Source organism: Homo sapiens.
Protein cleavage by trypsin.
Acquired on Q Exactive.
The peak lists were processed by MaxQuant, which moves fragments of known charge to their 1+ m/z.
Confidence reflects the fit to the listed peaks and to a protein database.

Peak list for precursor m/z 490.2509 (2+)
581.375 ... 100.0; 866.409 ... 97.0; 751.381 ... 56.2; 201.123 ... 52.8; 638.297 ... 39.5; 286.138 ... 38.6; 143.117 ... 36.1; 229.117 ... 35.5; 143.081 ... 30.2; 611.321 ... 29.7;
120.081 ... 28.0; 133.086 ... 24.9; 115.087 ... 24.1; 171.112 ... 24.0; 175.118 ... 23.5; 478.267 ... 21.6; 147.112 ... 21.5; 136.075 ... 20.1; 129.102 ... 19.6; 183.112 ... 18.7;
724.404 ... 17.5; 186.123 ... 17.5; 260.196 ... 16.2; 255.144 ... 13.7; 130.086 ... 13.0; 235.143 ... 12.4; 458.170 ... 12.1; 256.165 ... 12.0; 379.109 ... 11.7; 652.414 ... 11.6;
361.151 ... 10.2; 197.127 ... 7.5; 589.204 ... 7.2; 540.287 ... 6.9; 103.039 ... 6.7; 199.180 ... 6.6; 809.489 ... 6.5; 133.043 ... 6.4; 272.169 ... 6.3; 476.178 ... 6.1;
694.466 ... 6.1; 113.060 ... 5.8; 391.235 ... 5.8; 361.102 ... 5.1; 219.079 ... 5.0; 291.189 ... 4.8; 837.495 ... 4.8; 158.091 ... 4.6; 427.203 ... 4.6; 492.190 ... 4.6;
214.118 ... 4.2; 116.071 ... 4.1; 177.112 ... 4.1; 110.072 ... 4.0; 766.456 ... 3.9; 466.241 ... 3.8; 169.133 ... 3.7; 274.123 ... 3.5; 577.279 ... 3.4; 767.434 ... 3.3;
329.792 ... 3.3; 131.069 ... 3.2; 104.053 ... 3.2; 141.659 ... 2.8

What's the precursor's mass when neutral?
(m/z − 1.00728) × 2 = 978.487 Da.

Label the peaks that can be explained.
* 147.112 = y1 +K
* 260.196 = y2 +L
* 391.235 = y3 +M
* 478.267 = y4 +S
* 638.297 = y5 +C(cam)
* 751.381 = y6 +L
* 866.409 = y7 +D
* 229.117 = b2 +ID
* 129.102 = y1-H2O
* 130.086 = y1-NH3
* 201.123 = a2
* 361.151 = internal-LC(cam)S
* 379.109 = internal-C(cam)SM
* 476.178 = internal-DLC(cam)S
* 492.190 = internal-LC(cam)SM
* 104.053 = imm. M
* 133.043 = imm. C(cam)

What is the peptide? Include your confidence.
  IDLC(cam)SMLK	0.99

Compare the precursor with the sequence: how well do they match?
The expected m/z is 490.2512, making the error -0.6 ppm.

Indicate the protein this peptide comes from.
A-kinase anchor protein 7 isoform gamma (AKAP7, Q9P0M2), residues 260 to 267.

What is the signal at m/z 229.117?
m/z 229.117 is assigned as b2, that is, the first 2 residues (ID), charge 1+.

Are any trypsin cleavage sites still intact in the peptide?
No.